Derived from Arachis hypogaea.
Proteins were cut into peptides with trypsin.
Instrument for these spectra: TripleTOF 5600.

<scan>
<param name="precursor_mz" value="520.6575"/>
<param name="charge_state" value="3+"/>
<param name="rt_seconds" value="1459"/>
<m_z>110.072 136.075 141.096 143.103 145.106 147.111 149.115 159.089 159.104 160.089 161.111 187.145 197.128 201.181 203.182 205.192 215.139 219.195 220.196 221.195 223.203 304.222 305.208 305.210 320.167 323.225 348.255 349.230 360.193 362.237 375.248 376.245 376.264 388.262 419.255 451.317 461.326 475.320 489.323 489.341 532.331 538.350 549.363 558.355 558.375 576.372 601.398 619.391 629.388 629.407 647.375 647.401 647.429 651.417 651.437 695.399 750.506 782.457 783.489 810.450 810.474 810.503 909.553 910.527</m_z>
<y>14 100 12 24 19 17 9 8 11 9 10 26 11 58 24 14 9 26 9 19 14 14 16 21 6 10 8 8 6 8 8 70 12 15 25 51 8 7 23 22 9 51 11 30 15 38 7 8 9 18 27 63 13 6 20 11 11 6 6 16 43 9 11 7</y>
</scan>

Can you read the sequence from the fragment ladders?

Precursor: m/z 520.6575; charge: 3+; neutral mass: 1558.951 Da.

y series, read from the C-terminus, beginning at water plus a proton (19.018):
y1 451.317: +432.299 = K(+304.21)
y2 538.350: +87.033 = S
y3 651.437: +113.087 = L/I
y4 750.506: +99.069 = V
The last y ion falls 809.45 short of MH+, which corresponds to an unread stretch

b series | from N-terminus | start H+ (1.007):
b1 376.245: +375.238 = A with the terminal +304.21
b2 489.341: +113.096 = L/I
b3 576.372: +87.031 = S
b4 647.401: +71.029 = A
b5 810.474: +163.073 = Y
b6 909.553: +99.079 = V
MH+ - H2O - last b ion: 632.39 = an unread stretch

It matches [+304.2054]-AISAYVLSK[+304.2054], which is 1558.954 Da by calculation. Note that the steps do not separate L from I.

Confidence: 99%
Explained peaks: y1 +K[+304.2054] 451.317, y2 +S 538.350, y3 +L 651.437, y4 +V 750.506, b1 +[+304.2054]-A 376.245, b2 +I 489.341, b3 +S 576.372, b4 +A 647.401, b5 +Y 810.474, b6 +V 909.553, b3-H2O 558.355, b4-H2O 629.388, a1 348.255, Y immonium 136.075